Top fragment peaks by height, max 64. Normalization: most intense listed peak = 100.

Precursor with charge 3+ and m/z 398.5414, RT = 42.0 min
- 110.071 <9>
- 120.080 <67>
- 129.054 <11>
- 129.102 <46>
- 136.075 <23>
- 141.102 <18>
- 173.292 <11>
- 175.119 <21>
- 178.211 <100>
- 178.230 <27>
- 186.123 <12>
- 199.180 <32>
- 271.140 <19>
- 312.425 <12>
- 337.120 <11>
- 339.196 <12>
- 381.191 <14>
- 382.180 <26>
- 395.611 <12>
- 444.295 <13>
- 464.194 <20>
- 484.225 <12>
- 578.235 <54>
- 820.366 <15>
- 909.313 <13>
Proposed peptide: LIFK[GG]NC[Carbamidomethyl]ER, 99%
Molecular formula: C51H84N16O15S
Calculated monoisotopic mass: 1192.6023 Da
Precursor mass error: +0.1 ppm
Matched intensity: 36%
Bonds covered: 5 of 7
Protein: E3 ubiquitin-protein ligase TRIM33 (TRIM33, Q9UPN9)
Species: Homo sapiens
Observed mass: 1192.602 Da
Annotation:
m/z 175.119: y1
m/z 464.194: y3
m/z 578.235: y4
m/z 820.366: y5
m/z 484.225: y6²⁺
m/z 199.180: a2
m/z 120.080: immonium F

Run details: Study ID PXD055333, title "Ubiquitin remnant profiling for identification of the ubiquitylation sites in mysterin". Taxonomy: Homo sapiens. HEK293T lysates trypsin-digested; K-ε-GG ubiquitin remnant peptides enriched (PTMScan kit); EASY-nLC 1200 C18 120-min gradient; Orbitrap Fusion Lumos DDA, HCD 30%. Experimental condition: strain: HEK293T; material: cells; genotype: mysterin ATPase mutant (K2426A/K2775A) overexpression; extract: K-ε-GG ubiquitin remnant peptide enrichment. Peptides were produced with trypsin as the protease. Instrument: Orbitrap Fusion Lumos; fragmentation: HCD.